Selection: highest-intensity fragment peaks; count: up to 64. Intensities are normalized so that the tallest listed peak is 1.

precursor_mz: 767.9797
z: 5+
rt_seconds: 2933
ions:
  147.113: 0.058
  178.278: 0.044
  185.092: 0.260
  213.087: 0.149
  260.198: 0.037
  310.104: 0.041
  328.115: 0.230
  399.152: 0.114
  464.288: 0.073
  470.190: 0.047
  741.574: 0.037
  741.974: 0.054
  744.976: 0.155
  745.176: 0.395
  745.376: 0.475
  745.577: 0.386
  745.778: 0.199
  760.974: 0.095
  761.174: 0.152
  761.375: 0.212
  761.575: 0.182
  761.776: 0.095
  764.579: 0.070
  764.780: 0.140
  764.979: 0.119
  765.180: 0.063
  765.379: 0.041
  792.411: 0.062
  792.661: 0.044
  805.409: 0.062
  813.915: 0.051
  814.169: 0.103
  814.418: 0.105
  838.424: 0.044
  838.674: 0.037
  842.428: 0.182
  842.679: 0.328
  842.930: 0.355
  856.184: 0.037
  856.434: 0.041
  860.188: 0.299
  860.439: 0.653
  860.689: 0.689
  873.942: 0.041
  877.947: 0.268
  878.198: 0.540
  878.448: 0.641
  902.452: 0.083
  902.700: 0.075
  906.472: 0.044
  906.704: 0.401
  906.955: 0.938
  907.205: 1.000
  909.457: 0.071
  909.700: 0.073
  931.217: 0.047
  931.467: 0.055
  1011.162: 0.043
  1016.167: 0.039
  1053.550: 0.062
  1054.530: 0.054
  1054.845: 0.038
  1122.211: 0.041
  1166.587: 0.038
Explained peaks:
147.113 → y1
260.198 → y2
464.288 → y4
805.409 → y7
792.411 → y13 2+
906.472 → y15 2+
744.976 → y32 5+
213.087 → b2
328.115 → b3
399.152 → b4
470.190 → b5
1011.162 → b26 3+
310.104 → b3-H2O
185.092 → a2
764.579 → p-NH3 5+
745.176 → y32 5+ M+1
745.376 → y32 5+ M+2
745.577 → y32 5+ M+3
764.780 → p-NH3 5+ M+1
764.979 → p-NH3 5+ M+2
765.180 → p-NH3 5+ M+3
Possible sequences:
#1 DPDAANSPIRYSIDRHTDLDRFFTINPEDGFIK | 90%
Modifications: none; Elemental formula: C170H255N47O55; Calculated mass: 3834.8602 Da; Error: +0.5 ppm; Explained intensity: 26%; Measured neutral mass: 3834.862 Da; Stretches of unproven order: N6-D18, L19-D20, R21-N26, P27-D29, G30-F31

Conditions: The study's record names Homo sapiens and Mus musculus. Experimental condition: genotype: JMJD5 wild type. Proteolysis was carried out with trypsin. Instrument: Orbitrap Fusion Lumos (fragmentation by HCD).